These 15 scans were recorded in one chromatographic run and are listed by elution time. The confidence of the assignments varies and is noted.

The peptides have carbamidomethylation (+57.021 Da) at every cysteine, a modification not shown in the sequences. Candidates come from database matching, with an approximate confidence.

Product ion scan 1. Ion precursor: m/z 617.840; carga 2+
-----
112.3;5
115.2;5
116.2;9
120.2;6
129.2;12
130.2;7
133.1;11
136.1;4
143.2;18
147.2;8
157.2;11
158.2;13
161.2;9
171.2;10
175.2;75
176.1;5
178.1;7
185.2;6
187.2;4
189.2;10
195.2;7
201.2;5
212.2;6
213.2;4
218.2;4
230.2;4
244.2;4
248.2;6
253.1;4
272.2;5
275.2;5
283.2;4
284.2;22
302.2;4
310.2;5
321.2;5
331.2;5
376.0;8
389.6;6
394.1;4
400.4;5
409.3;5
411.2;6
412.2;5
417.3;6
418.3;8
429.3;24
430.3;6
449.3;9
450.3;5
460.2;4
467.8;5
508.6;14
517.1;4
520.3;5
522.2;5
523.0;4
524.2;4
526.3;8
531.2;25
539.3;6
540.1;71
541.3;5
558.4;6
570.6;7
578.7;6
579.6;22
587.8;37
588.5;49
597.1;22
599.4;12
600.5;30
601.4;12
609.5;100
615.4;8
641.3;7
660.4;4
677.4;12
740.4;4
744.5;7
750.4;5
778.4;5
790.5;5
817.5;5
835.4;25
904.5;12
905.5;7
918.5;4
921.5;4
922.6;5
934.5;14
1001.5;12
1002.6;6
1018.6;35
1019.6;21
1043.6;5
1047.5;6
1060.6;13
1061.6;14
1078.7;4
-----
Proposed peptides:
- RYEVEINRR: tentative, 55%
- another sequence or form: tentative, 45%
Annotated peaks: {"a1+": 129.2, "immonium Y": 136.1, "y1-H2O+": 157.2, "y1-NH3+": 158.2, "y1+": 175.2, "b2-H2O+": 302.2, "y2+": 331.2, "b3+": 449.3, "y8++": 540.1, "y4+": 558.4, "b5-NH3+": 660.4, "b5+": 677.4, "b6+": 790.5, "b7+": 904.5, "b7+ M+1": 905.5, "b8-NH3+": 1043.6, "b8+": 1060.6, "y8-NH3+": 1061.6, "y8+": 1078.7}

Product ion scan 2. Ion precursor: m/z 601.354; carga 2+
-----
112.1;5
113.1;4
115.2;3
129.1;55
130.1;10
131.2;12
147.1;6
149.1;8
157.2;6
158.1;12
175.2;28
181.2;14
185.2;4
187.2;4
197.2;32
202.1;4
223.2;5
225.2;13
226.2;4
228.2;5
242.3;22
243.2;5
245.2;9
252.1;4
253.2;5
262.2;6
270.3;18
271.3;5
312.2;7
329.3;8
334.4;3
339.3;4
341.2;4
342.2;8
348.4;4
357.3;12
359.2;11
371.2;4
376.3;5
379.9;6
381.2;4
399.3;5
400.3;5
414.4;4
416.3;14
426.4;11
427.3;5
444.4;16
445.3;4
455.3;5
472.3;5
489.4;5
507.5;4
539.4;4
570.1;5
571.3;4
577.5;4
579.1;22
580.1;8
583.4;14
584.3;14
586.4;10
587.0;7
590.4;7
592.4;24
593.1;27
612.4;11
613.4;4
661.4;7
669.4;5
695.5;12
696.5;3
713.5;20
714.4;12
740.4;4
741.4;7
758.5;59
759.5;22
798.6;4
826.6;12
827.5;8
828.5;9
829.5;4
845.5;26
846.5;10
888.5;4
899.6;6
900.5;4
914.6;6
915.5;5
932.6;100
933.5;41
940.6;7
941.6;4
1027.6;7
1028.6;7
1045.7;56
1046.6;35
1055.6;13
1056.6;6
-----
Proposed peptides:
- KNVM(ox)PKLLSR: leaning, 75%
- LRSEIDNVKK: doubtful, 5%
- another sequence or form: doubtful, 20%
More than one sequence is compatible with the scan.
Annotated peaks for the first candidate: {"y1-H2O+": 157.2, "y1-NH3+": 158.1, "y1+": 175.2, "b2-H2O+": 225.2, "y2-NH3+": 245.2, "y2+": 262.2, "b3+": 342.2, "y6++ or y3-H2O+": 357.3, "b4-NH3+": 472.3, "b4+": 489.4, "b5+": 586.4, "parent-H2O++": 592.4, "y6-H2O+": 695.5, "y6+": 713.5, "b8+": 940.6, "b9+": 1027.6, "y9-H2O+": 1055.6}

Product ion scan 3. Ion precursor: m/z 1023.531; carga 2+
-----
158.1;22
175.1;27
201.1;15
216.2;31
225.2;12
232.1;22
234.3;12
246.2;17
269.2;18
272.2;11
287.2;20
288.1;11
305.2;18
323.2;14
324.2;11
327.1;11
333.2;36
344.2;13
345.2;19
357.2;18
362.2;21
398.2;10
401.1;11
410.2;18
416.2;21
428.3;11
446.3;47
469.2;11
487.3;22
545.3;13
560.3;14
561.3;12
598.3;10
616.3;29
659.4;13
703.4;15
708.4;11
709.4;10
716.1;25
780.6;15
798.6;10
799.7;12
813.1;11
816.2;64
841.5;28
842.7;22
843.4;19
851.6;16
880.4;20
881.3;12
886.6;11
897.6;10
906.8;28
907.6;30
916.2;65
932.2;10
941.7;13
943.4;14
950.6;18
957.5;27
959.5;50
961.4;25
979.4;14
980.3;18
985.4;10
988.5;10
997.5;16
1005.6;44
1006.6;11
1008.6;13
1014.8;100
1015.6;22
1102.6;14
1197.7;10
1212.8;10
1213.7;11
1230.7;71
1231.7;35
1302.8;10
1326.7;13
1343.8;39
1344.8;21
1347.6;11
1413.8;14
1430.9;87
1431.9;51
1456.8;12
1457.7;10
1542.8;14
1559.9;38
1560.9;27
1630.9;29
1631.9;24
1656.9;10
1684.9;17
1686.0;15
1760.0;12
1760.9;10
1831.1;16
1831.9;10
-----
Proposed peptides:
- SQVTAQAEAEAALEKASVSR: fairly confident, 95%
Cleavages seen: 7 of 19
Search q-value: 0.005
Source protein: Nicastrin (Tb05.45E22.320, Q57Z43)
Organism: Trypanosoma brucei
Annotated peaks: {"y1+": 175.1, "b2+": 216.2, "a3+": 287.2, "y3-NH3+": 344.2, "b4-H2O+": 398.2, "b4+": 416.2, "b5-H2O+": 469.2, "b5+": 487.3, "b6-NH3+": 598.3, "y15++": 780.6, "y16++": 816.2, "b9+": 886.6, "y18++": 916.2, "y19++": 980.3, "b10-H2O+": 997.5, "parent-H2O++": 1014.8, "y12-H2O+": 1213.7, "y12+": 1231.7, "y14-H2O+": 1413.8, "y15-NH3+": 1542.8, "y15+": 1559.9, "y15+ M+1": 1560.9, "y16+": 1630.9, "y16+ M+1": 1631.9, "y18+": 1831.1, "y18+ M+1": 1831.9}

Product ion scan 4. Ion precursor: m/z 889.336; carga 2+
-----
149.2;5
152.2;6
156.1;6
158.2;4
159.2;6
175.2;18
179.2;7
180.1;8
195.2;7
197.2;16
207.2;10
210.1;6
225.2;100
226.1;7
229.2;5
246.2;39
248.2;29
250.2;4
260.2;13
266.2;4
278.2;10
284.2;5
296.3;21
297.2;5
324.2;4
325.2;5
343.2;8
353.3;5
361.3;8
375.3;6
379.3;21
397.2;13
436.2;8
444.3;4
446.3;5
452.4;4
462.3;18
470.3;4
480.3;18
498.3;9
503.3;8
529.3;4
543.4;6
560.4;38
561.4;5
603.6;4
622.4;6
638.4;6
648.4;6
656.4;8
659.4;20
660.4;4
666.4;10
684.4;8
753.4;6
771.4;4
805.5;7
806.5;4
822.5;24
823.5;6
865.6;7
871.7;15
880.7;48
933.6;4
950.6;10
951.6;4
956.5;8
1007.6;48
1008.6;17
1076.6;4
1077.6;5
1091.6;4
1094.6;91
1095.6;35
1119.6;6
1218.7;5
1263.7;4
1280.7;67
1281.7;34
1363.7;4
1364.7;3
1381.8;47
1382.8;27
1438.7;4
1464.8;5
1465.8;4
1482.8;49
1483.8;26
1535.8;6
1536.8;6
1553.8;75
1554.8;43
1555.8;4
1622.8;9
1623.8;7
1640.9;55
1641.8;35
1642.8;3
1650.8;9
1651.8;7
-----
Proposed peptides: unknown

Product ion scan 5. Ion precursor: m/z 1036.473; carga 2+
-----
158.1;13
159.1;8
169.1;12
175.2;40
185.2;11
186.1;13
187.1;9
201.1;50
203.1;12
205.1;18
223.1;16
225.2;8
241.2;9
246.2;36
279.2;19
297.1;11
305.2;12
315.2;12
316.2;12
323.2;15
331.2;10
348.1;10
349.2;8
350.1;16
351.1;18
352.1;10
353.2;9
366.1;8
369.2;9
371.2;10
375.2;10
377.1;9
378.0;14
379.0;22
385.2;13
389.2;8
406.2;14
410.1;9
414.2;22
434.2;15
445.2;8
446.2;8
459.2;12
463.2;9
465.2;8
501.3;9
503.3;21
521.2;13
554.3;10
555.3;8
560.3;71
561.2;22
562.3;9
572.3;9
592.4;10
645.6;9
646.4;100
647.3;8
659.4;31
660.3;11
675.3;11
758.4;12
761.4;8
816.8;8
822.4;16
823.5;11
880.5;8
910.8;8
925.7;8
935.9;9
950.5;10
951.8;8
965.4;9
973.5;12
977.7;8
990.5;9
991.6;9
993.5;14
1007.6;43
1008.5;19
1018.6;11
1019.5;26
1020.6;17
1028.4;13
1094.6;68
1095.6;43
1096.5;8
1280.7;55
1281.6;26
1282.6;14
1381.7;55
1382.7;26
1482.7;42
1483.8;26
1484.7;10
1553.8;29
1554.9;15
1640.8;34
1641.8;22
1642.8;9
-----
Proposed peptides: unidentified

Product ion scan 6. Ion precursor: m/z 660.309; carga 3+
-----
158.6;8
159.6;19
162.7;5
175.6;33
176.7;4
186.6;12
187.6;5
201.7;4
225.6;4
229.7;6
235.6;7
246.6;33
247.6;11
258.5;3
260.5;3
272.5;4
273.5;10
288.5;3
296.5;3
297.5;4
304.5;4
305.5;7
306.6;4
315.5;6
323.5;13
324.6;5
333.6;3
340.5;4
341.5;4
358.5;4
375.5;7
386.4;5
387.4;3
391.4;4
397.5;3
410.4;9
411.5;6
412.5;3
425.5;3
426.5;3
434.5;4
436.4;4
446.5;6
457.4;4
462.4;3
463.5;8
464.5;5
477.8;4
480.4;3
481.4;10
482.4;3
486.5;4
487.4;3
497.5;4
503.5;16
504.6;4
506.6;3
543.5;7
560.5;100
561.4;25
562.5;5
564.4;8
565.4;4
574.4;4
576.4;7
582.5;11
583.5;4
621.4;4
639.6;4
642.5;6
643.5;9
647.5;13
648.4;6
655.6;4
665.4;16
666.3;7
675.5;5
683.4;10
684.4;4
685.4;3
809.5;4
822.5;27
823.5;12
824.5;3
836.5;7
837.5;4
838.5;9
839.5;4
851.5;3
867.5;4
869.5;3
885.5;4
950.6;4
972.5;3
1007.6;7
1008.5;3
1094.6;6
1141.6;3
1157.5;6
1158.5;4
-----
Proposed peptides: unassigned

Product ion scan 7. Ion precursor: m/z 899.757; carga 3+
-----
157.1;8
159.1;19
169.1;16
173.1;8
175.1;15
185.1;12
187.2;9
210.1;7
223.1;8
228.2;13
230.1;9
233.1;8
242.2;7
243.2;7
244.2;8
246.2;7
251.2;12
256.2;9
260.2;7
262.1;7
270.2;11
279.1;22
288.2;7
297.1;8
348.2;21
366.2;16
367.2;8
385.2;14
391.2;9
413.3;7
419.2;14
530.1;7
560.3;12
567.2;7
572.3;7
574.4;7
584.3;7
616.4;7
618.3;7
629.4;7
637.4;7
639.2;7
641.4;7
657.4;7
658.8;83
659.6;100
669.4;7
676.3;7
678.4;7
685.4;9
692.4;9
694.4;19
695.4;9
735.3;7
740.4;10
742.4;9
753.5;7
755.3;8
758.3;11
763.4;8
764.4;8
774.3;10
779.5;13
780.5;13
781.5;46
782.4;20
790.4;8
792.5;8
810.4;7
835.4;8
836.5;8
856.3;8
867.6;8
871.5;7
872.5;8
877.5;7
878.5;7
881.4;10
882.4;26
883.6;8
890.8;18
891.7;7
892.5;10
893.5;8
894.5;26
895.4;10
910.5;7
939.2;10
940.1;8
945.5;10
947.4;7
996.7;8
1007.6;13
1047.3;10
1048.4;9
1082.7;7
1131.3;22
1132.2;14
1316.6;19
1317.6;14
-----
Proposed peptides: unidentified

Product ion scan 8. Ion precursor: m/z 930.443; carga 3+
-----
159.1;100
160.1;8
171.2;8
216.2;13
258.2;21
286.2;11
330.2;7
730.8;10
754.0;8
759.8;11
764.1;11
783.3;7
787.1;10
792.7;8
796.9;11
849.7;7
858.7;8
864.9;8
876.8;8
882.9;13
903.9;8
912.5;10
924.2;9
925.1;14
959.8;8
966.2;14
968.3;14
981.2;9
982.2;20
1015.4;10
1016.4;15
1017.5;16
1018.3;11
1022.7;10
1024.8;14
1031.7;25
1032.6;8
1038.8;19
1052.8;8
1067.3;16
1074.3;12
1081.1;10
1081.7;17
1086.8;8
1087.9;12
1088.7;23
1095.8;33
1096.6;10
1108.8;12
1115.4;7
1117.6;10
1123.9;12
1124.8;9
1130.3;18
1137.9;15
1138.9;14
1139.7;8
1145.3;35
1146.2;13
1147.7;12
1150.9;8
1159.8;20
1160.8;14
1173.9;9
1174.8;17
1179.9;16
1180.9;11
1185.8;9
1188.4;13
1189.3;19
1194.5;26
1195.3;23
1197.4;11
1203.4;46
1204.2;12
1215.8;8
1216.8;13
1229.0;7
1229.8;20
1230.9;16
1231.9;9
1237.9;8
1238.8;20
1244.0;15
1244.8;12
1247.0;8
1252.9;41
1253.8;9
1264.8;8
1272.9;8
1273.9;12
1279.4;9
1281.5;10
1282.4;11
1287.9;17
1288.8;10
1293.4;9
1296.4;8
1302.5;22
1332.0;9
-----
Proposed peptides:
- NIRDRQCGTDDAGSNPETTSLVLNR: doubtful, 25%
- another sequence or form: leaning, 75%
Annotated peaks: {"b6+": 783.3, "y18++": 924.2, "b20++": 1088.7, "b21++": 1145.3, "b22++ or y22-H2O++": 1194.5, "y22++": 1203.4}

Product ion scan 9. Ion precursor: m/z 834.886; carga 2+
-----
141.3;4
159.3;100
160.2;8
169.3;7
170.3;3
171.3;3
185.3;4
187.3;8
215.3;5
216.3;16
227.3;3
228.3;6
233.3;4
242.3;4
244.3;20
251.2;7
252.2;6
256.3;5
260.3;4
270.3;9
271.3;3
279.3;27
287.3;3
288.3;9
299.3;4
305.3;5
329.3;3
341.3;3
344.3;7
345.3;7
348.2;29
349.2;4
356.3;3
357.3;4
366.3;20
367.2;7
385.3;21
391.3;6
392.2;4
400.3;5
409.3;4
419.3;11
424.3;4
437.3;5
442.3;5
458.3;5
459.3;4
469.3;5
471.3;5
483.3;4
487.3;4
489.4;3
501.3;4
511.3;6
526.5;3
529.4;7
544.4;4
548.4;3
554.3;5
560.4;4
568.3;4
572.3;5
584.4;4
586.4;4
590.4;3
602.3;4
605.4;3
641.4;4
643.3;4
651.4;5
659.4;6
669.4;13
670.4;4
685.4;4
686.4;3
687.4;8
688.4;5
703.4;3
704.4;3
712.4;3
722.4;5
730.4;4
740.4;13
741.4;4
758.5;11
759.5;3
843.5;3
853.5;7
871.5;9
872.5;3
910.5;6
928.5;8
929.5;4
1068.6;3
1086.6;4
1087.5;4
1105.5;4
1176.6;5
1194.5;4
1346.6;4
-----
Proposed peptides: unidentified

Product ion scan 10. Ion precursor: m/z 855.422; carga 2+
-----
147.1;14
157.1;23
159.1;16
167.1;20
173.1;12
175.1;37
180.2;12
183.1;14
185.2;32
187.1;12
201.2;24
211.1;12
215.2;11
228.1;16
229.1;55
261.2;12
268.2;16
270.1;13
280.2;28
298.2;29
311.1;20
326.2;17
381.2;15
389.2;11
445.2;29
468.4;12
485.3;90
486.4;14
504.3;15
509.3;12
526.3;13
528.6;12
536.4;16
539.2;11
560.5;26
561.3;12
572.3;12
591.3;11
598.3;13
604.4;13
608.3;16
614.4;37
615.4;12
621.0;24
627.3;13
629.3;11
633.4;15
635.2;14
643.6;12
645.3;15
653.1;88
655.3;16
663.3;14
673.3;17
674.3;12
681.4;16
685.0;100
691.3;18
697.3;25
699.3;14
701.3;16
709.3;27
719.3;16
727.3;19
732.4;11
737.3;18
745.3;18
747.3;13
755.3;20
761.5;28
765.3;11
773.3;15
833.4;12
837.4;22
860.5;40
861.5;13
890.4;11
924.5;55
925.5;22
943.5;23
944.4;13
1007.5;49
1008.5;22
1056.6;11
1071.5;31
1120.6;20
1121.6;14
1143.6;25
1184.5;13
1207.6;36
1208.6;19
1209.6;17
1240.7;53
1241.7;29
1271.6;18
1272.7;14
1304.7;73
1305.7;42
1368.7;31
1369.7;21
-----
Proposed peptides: no confident match

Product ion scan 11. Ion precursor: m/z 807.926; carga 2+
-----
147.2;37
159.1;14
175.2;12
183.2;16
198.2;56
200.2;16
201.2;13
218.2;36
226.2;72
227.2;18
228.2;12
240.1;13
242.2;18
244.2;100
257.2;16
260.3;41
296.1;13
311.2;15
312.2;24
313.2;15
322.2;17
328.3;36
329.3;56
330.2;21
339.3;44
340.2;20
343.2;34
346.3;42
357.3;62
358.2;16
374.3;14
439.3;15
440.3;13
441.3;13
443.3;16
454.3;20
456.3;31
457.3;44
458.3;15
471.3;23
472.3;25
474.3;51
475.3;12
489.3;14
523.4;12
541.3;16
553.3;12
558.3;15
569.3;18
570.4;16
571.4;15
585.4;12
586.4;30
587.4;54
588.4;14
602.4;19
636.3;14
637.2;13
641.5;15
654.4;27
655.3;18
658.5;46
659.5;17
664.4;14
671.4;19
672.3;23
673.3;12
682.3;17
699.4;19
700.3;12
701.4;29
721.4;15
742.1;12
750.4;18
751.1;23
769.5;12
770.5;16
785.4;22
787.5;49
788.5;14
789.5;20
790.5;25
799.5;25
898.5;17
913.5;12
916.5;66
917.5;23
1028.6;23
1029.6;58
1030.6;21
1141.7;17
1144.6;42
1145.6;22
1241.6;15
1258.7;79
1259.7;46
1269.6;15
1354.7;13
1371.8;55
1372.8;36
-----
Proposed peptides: no confident match

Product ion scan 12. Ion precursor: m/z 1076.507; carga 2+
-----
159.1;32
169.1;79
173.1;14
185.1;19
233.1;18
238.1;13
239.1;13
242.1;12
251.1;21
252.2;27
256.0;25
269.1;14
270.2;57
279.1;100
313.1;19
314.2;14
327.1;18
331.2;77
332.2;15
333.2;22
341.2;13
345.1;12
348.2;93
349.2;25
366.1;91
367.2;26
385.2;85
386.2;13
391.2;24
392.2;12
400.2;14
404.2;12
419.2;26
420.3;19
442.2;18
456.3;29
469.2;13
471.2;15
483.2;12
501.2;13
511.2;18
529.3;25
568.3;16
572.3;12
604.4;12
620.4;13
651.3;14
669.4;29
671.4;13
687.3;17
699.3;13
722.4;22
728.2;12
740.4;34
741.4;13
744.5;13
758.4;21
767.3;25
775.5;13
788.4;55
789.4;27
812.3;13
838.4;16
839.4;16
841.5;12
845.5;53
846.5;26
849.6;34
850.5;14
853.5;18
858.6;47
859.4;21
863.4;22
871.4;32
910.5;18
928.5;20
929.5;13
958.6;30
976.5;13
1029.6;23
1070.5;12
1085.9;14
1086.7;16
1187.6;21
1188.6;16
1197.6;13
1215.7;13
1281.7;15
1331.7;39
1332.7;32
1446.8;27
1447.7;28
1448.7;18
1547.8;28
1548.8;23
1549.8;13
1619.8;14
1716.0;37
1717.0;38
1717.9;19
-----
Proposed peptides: none found

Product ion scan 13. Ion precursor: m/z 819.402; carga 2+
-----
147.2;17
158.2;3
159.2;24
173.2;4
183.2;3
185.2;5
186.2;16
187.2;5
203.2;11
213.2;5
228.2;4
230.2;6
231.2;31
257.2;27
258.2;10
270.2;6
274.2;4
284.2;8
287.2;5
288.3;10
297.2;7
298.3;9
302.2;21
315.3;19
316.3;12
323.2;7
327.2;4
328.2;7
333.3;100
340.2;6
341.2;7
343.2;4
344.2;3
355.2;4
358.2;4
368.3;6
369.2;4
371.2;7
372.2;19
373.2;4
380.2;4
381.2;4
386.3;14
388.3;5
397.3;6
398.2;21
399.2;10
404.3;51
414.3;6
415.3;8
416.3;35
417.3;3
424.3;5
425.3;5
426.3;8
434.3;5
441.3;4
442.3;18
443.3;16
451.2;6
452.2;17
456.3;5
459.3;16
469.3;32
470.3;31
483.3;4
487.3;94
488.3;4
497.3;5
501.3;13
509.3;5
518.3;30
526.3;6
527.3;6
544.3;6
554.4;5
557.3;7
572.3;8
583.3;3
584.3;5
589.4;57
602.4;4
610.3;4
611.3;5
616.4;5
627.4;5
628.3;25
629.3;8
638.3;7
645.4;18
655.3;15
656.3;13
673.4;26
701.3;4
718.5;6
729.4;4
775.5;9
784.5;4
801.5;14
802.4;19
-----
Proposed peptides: unknown

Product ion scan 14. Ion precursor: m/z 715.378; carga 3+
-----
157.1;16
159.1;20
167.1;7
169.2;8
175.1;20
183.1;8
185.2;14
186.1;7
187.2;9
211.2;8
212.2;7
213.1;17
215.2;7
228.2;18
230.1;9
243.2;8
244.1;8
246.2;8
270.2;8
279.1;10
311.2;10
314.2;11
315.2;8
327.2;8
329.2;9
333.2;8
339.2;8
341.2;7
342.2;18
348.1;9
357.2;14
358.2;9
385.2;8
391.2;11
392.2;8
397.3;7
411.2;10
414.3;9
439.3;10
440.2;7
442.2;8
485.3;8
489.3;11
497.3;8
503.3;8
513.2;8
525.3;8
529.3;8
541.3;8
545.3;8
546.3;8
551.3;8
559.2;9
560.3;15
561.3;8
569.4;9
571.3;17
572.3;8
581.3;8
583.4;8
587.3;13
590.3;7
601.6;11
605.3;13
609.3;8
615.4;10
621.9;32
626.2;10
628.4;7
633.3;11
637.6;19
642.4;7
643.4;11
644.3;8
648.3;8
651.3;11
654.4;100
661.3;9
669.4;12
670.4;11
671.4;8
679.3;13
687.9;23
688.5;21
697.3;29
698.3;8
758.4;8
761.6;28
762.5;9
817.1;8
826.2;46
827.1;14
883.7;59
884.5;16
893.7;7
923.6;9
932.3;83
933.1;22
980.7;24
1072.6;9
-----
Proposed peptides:
- AIPPDEFTAIFNTRPVAER: confident, 99%
Cleavages seen: 10 of 18
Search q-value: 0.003
Source protein: Uncharacterized protein (Tb07.28B13.860, Q57WE2)
Organism: Trypanosoma brucei
Annotated peaks: {"a2+ or y1-H2O+": 157.1, "b2-H2O+": 167.1, "y1+": 175.1, "b2+": 185.2, "y3-H2O+": 357.2, "y9++": 545.3, "y5+": 571.3, "y5+ M+1": 572.3, "b6-H2O+": 605.3, "y16+++": 621.9, "y11-H2O++": 628.4, "y11++": 637.6, "y17+++": 654.4, "y12++": 687.9, "y13++": 761.6, "y14++": 826.2, "y15++": 883.7, "y16++": 932.3, "y17++": 980.7}

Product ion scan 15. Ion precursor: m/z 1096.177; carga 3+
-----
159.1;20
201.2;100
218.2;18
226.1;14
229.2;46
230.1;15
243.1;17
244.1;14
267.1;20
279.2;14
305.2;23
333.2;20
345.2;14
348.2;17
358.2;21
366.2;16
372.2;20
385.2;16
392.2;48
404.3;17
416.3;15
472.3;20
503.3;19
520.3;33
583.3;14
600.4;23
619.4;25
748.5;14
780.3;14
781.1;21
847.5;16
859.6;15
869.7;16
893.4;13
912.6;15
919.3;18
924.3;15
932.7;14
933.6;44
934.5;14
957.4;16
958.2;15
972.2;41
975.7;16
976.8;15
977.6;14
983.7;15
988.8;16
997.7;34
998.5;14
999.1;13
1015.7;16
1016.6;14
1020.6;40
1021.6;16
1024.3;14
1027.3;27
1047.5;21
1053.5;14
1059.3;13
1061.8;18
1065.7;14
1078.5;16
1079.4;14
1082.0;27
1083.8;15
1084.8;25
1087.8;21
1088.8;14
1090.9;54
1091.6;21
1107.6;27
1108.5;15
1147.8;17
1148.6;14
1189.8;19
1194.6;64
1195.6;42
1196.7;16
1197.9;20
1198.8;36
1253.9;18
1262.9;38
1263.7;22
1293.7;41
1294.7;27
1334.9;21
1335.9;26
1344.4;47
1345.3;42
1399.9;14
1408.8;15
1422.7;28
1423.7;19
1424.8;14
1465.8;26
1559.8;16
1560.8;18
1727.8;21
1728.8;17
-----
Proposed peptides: none found

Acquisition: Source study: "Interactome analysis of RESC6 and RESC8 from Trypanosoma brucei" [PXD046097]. The analysed material came from Trypanosoma brucei. The digestion used trypsin. Mass spectrometer: Orbitrap Fusion Lumos. Fragmentation method: HCD. Fragments were measured at unit resolution, so match them within 0.5 m/z.